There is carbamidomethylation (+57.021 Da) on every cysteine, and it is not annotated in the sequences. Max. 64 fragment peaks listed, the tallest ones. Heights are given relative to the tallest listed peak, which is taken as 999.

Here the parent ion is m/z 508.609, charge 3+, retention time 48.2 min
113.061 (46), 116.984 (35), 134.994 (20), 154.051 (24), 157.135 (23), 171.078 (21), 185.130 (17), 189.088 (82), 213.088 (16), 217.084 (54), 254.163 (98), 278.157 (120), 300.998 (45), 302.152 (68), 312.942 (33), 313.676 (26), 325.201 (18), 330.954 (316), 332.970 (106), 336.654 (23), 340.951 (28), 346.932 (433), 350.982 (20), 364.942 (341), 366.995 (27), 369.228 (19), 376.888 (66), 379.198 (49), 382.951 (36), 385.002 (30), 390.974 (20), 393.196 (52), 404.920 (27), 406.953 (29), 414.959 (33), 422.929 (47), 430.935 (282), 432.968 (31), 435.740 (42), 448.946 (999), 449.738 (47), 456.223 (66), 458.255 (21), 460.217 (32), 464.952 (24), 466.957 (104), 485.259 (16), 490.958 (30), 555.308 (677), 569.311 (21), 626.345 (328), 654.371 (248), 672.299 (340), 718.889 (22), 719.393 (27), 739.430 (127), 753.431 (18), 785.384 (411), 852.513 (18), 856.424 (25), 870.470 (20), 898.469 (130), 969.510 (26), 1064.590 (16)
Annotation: 555.308 y4 | 785.384 b7 | 672.299 b6 | 626.345 y5 | 654.371 y11^2 | 898.469 b8 | 739.430 y6 | 278.157 y4^2 | 254.163 internal RP | 189.088 a2 | 302.152 y2 | 456.223 internal SRPD | 217.084 b2 | 393.196 b7^2 | 449.738 b8^2 | 460.217 b4 | 719.393 y12^2 M+1 | 313.676 y5^2 | 969.510 b9 | 157.135 internal LA-CO | 336.654 b6^2 | 718.889 y12^2 | 458.255 y3 | 870.470 a8 | 852.513 y7 | 325.201 internal APR | 185.130 internal LA | 213.088 internal PD | 1064.590 y9 | 485.259 b9^2
Match: SESRPDILAPRPW
Probability: 0.99
Mods: none
Theoretical neutral mass: 1522.7892 Da
Bonds covered: 9 of 12
Source protein: Rho guanine nucleotide exchange factor 3 (ARHGEF3, Q9NR81)
Measured neutral mass: 1522.805 Da

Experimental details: The sample was taken from Homo sapiens. Fragmented by HCD.